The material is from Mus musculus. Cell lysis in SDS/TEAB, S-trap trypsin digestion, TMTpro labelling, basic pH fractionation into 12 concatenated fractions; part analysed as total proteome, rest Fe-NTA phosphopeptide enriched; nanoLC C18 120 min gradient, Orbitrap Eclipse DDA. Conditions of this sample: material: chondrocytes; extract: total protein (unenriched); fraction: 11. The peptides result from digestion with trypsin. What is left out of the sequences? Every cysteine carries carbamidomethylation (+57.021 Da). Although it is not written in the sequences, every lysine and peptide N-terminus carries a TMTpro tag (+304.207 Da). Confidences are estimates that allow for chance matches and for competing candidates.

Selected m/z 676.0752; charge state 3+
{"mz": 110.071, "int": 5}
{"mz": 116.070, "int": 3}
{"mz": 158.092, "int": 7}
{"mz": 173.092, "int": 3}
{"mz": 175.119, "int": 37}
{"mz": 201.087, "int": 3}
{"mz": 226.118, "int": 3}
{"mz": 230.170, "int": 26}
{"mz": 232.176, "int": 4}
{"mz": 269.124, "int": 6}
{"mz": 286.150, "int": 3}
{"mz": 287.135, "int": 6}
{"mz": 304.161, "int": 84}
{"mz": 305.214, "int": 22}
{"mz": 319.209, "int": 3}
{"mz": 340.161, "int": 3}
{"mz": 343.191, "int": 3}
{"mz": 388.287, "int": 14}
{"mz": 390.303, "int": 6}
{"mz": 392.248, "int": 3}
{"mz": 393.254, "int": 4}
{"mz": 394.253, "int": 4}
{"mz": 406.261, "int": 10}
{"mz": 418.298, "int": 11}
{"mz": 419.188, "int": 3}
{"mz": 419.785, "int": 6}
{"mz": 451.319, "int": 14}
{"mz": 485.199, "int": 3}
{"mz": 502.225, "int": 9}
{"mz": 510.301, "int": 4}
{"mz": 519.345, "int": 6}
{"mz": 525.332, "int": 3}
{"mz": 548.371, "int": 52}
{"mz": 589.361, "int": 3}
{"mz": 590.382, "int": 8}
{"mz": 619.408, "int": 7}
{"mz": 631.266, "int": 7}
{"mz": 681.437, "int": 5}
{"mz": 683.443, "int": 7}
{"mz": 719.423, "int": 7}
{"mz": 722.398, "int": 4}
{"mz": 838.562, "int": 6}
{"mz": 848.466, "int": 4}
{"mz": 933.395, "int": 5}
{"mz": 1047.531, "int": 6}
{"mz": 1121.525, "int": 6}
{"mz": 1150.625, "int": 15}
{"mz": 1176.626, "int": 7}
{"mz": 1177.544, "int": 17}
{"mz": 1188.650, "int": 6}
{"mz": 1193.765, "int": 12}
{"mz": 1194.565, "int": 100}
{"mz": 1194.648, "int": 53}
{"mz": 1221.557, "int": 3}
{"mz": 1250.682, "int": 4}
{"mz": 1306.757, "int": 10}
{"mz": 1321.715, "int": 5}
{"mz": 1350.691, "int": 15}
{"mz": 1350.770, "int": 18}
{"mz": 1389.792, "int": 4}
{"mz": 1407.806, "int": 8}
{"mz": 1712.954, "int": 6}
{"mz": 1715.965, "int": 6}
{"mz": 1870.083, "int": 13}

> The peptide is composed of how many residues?
Peptide length = 10 residues.

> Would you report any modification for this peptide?
No.

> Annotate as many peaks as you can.
y1+ 451.319
y2+ 548.371
y3+ 619.408
y8+ 1188.650
b1+ 406.261
b2+ 838.562
b2++ 419.785
b4++ 525.332
b5++ 589.361
b6+ 1306.757
b7+ 1407.806
b7-H2O+ 1389.792
cleaved tag 305.214

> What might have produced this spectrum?
TKPNQETAPK (0.99)